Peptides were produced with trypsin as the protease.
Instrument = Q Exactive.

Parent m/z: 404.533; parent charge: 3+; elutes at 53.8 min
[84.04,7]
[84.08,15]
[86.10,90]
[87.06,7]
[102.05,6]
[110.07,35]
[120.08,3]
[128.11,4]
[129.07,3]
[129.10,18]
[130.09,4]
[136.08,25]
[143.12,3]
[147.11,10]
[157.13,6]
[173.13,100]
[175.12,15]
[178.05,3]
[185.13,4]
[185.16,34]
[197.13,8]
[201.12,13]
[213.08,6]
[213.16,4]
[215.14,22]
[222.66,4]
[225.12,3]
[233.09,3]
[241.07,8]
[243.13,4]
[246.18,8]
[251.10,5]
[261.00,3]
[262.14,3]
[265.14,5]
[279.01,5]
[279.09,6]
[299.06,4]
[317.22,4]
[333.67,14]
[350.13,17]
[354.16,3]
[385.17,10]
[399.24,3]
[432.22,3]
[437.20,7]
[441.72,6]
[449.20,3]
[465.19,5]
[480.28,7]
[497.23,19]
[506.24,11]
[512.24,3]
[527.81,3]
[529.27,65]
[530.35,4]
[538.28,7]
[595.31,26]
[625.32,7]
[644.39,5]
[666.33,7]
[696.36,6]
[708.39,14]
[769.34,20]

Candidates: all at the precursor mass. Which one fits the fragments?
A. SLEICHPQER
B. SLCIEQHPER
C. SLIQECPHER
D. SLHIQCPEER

A, sequence SLEICHPQER.

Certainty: very high, 99%
Fragment annotation: immonium E-H2O at 84.04 | immonium L/I at 86.10 | immonium E at 102.05 | immonium H at 110.07 | a(2) at 173.13 | y(1) at 175.12 | b(2) at 201.12 | CH-CO internal at 213.08 | LE-CO internal at 215.14 | LE-H2O internal at 225.12 | CH internal at 241.07 | LE internal at 243.13 | y(4)^2 at 265.14 | y(5)^2 at 333.67 | ICH internal at 354.16 | y(6)^2 at 385.17 | y(3) at 432.22 | y(7)^2 at 441.72 | y(8)-H2O^2 at 497.23 | y(8)^2 at 506.24 | y(4)-NH3 at 512.24 | y(4) at 529.27 | y(5) at 666.33 | y(6) at 769.34